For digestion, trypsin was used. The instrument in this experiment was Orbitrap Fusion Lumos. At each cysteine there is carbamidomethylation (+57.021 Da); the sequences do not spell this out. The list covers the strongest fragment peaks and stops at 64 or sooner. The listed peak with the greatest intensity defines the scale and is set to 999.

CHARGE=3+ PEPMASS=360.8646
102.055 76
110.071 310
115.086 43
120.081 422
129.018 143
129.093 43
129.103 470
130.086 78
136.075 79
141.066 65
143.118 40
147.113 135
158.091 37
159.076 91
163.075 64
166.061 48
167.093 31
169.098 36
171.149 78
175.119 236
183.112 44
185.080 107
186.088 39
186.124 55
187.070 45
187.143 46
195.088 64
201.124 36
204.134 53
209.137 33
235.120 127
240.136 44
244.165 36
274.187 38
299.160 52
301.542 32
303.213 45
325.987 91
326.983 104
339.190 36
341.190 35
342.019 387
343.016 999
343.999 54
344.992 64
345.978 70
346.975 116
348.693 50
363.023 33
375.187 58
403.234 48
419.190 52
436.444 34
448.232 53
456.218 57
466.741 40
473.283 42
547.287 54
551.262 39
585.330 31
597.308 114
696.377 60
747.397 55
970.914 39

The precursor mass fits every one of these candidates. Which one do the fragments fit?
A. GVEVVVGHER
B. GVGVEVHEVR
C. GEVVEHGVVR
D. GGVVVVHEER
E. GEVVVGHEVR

Candidate E, GEVVVGHEVR. Totals of matched b and y ions: 5 for A, 3 for B, 5 for C, 1 for D and 8 for E.

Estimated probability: 0.99
Annotated peaks: 102.055 (imm. E) | 110.071 (imm. H) | 158.091 (y1-NH3) | 159.076 (a2) | 175.119 (y1) | 187.070 (b2) | 274.187 (y2) | 299.160 (y5 2+) | 348.693 (y6 2+) | 403.234 (y3) | 597.308 (y5) | 696.377 (y6)